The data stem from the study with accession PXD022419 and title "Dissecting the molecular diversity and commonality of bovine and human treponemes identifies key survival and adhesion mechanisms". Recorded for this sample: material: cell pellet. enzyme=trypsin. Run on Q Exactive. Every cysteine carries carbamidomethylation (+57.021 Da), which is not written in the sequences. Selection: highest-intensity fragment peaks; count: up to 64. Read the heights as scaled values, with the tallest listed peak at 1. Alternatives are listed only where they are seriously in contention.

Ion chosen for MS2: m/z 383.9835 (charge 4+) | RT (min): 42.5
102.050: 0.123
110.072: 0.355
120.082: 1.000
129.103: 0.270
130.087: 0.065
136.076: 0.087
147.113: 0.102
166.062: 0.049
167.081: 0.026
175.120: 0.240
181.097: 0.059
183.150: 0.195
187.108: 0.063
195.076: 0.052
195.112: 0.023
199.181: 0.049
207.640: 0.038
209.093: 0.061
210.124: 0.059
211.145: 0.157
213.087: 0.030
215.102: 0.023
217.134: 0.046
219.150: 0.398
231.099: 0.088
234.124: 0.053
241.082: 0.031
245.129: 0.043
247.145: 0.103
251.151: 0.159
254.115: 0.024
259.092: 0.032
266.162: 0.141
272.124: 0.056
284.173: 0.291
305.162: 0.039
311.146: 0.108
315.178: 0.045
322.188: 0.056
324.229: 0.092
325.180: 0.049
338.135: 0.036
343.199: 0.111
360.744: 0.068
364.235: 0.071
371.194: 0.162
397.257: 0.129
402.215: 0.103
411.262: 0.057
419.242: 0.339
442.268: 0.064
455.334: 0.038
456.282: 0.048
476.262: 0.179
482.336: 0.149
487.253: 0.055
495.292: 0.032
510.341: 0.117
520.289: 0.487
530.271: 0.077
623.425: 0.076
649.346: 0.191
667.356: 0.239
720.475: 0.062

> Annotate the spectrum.
y_1 +K = 147.113, y_2 +H = 284.173, y_3 +I = 397.257, y_4 +I = 510.341, y_5 +L = 623.425, y_6 +P = 720.475, y_6++ = 360.744, b_3 +VKD = 343.199, b_4 +V = 442.268, y_1-H2O = 129.103, y_1-NH3 = 130.087, y_2-H2O = 266.162, b_2-NH3 = 211.145, int(PLI) = 324.229, int(IIH) = 364.235, int(KDVL) = 456.282, immonium H = 110.072

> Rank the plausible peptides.
VKDVLEEPLIIHK
Certainty: 99%
Close rivals: n/a

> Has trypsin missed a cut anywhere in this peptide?
1, after K2.

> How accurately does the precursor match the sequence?
m/z (calc) = 383.9816; error = +4.9 ppm.